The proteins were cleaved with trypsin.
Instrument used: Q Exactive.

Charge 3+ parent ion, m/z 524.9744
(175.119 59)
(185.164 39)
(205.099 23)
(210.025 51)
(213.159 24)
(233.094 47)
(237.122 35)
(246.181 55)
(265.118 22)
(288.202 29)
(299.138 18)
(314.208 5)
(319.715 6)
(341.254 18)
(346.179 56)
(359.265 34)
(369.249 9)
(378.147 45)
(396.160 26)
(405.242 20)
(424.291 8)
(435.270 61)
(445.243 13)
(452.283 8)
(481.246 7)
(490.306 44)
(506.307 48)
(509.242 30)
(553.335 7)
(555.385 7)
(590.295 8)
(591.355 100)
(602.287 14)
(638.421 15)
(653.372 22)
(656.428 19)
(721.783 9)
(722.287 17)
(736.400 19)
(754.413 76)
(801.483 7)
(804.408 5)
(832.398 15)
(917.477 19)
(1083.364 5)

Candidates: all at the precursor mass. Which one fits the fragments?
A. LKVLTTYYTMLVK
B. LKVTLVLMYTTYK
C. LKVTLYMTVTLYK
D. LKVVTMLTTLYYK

Which one? A, LKVLTTYYTMLVK.

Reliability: very strong, 99%
Explained peaks: {"y2": 246.18, "int. VLT": 314.21, "b6-H2O++": 319.72, "b3": 341.25, "int. TML": 346.18, "y3": 359.27, "int. YTM-H2O": 378.15, "int. YTM": 396.16, "int. TMLV": 445.24, "y4": 490.31, "int. YTML": 509.24, "b5": 555.39, "y5": 591.36, "b6-H2O": 638.42, "b6": 656.43, "y6-H2O": 736.40, "y6": 754.41, "b7-H2O": 801.48, "y7": 917.48}